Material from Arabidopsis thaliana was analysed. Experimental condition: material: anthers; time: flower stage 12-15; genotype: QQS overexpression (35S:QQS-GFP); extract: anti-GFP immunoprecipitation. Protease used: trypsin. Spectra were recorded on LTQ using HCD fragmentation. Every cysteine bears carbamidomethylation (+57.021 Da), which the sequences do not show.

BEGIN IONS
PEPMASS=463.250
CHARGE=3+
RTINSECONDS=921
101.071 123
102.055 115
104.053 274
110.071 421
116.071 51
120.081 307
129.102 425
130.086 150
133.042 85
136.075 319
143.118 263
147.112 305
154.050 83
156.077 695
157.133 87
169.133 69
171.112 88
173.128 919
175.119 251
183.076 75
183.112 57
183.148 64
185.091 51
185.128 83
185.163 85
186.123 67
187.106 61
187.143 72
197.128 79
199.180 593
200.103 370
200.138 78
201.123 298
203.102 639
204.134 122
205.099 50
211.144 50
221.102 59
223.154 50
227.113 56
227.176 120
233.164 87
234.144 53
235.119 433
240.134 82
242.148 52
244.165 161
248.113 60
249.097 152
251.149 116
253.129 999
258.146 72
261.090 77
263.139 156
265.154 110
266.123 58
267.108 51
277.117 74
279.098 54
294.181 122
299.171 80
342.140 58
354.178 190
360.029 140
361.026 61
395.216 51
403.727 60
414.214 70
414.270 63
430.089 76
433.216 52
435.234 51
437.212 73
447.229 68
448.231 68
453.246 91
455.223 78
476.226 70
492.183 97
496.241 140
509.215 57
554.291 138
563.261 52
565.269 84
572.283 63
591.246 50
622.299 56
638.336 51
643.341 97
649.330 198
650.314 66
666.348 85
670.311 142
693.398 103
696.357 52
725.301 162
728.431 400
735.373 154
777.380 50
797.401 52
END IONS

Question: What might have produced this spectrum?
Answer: LIQHENVTVTPH [firm, 99%]

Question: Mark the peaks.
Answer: 156.077 [y1 +H]; 253.129 [y2 +P]; 354.178 [y3 +T]; 453.246 [y4 +V]; 554.291 [y5 +T]; 227.176 [b2 +LI]; 735.373 [b6]; 235.119 [y2-H2O]; 435.234 [y4-H2O]; 572.283 [y10-H2O²⁺]; 199.180 [a2]; 101.071 [Imm-Q]; 102.055 [Imm-E]; 110.071 [Imm-H]

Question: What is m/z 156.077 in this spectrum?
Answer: The signal at m/z 156.077 corresponds to y1, namely the last residue (H), charge 1+.

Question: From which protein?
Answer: D-3-phosphoglycerate dehydrogenase 2, chloroplastic (PGDH2, O04130), residues 349 to 360.

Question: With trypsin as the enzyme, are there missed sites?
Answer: None present.

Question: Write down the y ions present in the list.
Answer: y1, y2, y3, y4 and y5.